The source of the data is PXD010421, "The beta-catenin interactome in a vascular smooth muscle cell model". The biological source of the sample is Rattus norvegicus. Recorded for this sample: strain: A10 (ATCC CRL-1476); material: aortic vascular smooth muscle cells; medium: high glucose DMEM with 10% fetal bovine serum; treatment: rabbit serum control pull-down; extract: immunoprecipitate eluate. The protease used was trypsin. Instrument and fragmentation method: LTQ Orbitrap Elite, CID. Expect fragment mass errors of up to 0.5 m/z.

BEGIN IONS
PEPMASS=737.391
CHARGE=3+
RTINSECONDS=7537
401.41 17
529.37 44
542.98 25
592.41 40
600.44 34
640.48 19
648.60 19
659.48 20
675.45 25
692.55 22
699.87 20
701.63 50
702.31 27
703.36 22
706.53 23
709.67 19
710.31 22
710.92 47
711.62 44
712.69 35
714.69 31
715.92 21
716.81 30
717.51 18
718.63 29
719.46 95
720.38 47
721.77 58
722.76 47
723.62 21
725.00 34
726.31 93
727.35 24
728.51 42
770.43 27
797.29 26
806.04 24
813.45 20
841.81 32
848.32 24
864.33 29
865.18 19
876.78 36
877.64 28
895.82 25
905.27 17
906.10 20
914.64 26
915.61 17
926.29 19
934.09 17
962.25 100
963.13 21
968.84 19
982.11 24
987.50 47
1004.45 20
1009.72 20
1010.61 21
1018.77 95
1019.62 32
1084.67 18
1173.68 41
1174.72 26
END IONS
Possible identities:
1) [Carbamidomethyl]-HILGFDTGDAVLNEAAQILR - 70%
What each peak is:
  401.41 y3
  529.37 y4
  542.98 b10(2+)
  592.41 b11(2+)
  600.44 y5
  770.43 b14(2+)
  806.04 b15(2+)
  841.81 b16(2+)
  895.82 y17(2+)
  914.64 y8
  915.61 y8 M+1
  962.25 b18(2+)
  1009.72 b19-H2O(2+) or y9-H2O
  1018.77 b19(2+)
  1084.67 b10